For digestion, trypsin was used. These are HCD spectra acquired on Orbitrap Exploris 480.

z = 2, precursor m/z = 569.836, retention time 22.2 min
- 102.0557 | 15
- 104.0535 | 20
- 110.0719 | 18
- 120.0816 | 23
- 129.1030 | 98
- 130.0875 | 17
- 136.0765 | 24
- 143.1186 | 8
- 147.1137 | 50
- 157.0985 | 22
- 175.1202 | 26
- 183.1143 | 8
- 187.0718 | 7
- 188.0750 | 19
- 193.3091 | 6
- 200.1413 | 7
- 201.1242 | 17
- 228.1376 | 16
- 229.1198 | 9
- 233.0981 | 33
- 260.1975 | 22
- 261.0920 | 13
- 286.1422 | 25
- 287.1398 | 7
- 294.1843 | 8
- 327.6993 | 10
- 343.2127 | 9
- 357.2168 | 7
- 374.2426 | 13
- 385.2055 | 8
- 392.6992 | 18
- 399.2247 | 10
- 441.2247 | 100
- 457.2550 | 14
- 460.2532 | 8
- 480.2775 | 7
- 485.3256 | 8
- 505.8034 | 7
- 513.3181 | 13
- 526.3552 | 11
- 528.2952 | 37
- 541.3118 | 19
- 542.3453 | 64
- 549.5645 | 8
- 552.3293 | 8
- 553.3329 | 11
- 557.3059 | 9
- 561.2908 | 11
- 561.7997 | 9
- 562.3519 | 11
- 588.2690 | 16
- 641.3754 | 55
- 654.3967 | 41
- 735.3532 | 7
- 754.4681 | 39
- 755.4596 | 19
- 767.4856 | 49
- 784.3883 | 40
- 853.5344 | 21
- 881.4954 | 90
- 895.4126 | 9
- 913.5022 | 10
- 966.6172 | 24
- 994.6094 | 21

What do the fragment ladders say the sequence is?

Taking the precursor at m/z 569.836 with its charge of 2+, we get a neutral mass of 1137.657 Da.

Here is the y series, read from the C-terminus and starting from water plus a proton (19.018):
y1 175.1202: +156.1024 = R
y3 343.2127: +168.0925 = a gap (could be A + P, in either order)
y4 457.2550: +114.0423 = N
y5 528.2952: +71.0402 = A
y6 641.3754: +113.0802 = L/I
y7 754.4681: +113.0927 = L/I
y8 853.5344: +99.0663 = V
Step from the last y ion to MH+: 285.13 = a gap (could be E + R, or V + W, in either order)

b ladder, starting at 1.007 for a proton, read from the N-terminus:
b(n) 157.0985: +156.0912 = a gap (could be R, or G + V, in either order)
b(n) 286.1422: +129.0437 = E
b(n) 385.2055: +99.0633 = V

What the steps support is <gap 156.0912>EVLLAN<gap 168.0925>R; they leave the rest open. Each L may be isoleucine.

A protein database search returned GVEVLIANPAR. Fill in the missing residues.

156.0912 Da is GV, whose residues add up to 156.090.
168.0925 Da is PA, whose residues add up to 168.090.
The peptide's calculated mass is 1137.651 Da.

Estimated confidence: firm, 99%
Annotated peaks: 102.0557 [Imm-E], 129.1030 [a(2)], 157.0985 [b(2)], 175.1202 [y(1)], 286.1422 [b(3)], 343.2127 [y(3)], 357.2168 [a(4)], 385.2055 [b(4)], 457.2550 [y(4)], 480.2775 [b(5)-18], 528.2952 [y(5)], 641.3754 [y(6)], 754.4681 [y(7)], 853.5344 [y(8)]